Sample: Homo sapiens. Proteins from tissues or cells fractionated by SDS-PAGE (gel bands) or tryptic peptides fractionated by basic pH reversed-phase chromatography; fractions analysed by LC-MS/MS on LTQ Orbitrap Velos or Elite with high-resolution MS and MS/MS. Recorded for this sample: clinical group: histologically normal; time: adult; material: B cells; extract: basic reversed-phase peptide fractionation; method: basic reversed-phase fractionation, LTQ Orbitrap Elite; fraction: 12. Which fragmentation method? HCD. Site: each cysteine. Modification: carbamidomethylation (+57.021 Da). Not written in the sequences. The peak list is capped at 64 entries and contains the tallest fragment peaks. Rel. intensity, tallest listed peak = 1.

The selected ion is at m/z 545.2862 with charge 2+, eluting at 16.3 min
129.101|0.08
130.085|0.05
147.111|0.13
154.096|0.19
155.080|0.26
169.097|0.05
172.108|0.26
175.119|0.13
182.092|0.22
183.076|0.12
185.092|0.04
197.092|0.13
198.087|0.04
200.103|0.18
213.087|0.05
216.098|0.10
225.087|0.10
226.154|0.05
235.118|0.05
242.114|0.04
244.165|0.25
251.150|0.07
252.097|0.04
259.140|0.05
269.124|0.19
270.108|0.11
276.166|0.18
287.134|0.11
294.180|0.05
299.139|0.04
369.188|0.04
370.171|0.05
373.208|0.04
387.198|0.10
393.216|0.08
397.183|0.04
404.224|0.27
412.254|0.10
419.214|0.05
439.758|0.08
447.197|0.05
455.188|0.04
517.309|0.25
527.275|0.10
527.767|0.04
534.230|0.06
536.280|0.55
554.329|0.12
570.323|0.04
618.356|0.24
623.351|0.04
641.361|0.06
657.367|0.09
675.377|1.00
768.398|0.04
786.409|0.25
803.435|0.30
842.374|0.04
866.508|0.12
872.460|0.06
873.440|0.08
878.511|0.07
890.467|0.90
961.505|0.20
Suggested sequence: QASQGTLQTR [0.99]
Precursor mass error: +0.4 ppm
Share of listed intensity explained: 69%
Protein match: DNA-dependent protein kinase catalytic subunit (PRKDC, P78527)
Position in protein: 2610-2619
Protein's organism: Homo sapiens
Stretches of unproven order: none
Annotation: a2 = 172.108 | y1 = 175.119 | b2-18 = 182.092 | b2-17 = 183.076 | SQ-18 internal = 198.087 | b2 = 200.103 | SQ internal = 216.098 | a3 = 259.140 | b3-18 = 269.124 | b3-17 = 270.108 | y2 = 276.166 | b3 = 287.134 | y3-17 = 387.198 | y7-18^2+ = 393.216 | b4-18 = 397.183 | y3 = 404.224 | b5-17 = 455.188 | y4 = 517.309 | precursor-18^2+ = 536.280 | y5 = 618.356 | y6-18 = 657.367 | y6 = 675.377 | y7-17 = 786.409 | y7 = 803.435 | y8-18 = 872.460 | y8-17 = 873.440 | y8 = 890.467 | y9 = 961.505